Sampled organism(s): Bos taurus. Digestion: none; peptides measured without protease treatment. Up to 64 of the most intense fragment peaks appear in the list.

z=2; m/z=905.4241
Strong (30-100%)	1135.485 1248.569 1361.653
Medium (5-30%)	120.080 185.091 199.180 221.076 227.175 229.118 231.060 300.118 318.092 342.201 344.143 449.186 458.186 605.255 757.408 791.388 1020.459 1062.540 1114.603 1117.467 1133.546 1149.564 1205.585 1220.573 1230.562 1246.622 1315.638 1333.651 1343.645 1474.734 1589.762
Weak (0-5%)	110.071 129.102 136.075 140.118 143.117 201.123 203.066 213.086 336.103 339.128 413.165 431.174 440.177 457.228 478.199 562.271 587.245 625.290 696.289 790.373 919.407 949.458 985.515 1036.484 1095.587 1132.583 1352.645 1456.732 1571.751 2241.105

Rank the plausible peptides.
DPSGTFGKETDLLLDDS (prob. 0.99)

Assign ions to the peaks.
b12 (1248.569), b13 (1361.653), b11 (1135.485), b12-H2O (1230.562), b13-H2O (1343.645), a13 (1333.651), a12 (1220.573), b14 (1474.734), b10 (1020.459), int LDD (344.143), y2 (221.076), b15 (1589.762), y4 (449.186), b11-H2O (1117.467), int DD (231.060), int DL (229.118), b5 (458.186), b6 (605.255), y3-H2O (318.092), a2 (185.091), int DLL (342.201), y11 (1205.585), Imm-F (120.080), int LL (227.175), b3 (300.118), int LL-CO (199.180), b6-H2O (587.245), b2 (213.086), y3 (336.103), b9 (919.407), y5 (562.271), y2-H2O (203.066), y4-H2O (431.174), y12 (1352.645), int LLDD (457.228), b5-H2O (440.177), b4-H2O (339.128), b8 (790.373), b14-H2O (1456.732), b15-H2O (1571.751), int DL-CO (201.123)

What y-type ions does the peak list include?
y2, y3, y4, y5, y11 and y12.

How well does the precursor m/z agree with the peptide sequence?
Since the calculated m/z is 905.4231, the error works out to +1.1 ppm.

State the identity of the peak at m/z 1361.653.
m/z 1361.653 is assigned as b13, that is, the first 13 residues (DPSGTFGKETDLL), charge 1+.